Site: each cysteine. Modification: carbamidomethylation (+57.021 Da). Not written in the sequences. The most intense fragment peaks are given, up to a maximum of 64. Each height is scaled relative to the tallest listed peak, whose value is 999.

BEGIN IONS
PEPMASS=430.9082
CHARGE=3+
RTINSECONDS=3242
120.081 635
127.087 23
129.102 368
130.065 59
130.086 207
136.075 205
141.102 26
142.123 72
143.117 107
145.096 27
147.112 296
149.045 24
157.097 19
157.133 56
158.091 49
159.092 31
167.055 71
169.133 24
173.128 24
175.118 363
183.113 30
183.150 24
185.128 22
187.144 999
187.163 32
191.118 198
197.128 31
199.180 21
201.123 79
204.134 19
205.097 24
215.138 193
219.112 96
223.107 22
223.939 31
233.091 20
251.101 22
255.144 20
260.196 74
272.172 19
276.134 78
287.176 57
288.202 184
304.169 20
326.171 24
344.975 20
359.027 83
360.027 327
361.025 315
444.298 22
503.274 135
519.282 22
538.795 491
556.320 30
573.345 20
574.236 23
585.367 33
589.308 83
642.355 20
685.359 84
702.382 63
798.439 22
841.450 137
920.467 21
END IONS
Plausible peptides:
  TLAFGVEELRR | 0.99
Modifications: none
Calculated mass: 1289.7092 Da
Precursor mass error: -5.0 ppm
Protein: Transmembrane and coiled-coil domain-containing protein 6 (Tmco6, Q8BQX5)
Species: Mus musculus
Observed mass: 1289.703 Da
Assigned peaks: 120.081 = imm. F | 129.102 = internal-GV-CO | 157.097 = internal-GV | 157.133 = internal-LA-CO | 158.091 = y1-NH3 | 175.118 = y1 | 185.128 = internal-LA | 187.144 = a2 | 191.118 = internal-AF-CO | 197.128 = b2-H2O | 205.097 = internal-FG | 215.138 = b2 | 219.112 = internal-AF | 276.134 = internal-AFG | 287.176 = y4^2 | 444.298 = y3 | 503.274 = y8^2 | 538.795 = y9^2 | 556.320 = y4-NH3 | 573.345 = y4 | 685.359 = y5-NH3 | 702.382 = y5 | 841.450 = y7-NH3

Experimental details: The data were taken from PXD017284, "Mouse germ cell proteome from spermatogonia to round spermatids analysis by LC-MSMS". Sample source (organism): Mus musculus. Sample conditions: material: male germ cells; fraction: fraction 3. Proteolytic enzyme: trypsin. Acquisition: HCD on Q Exactive HF.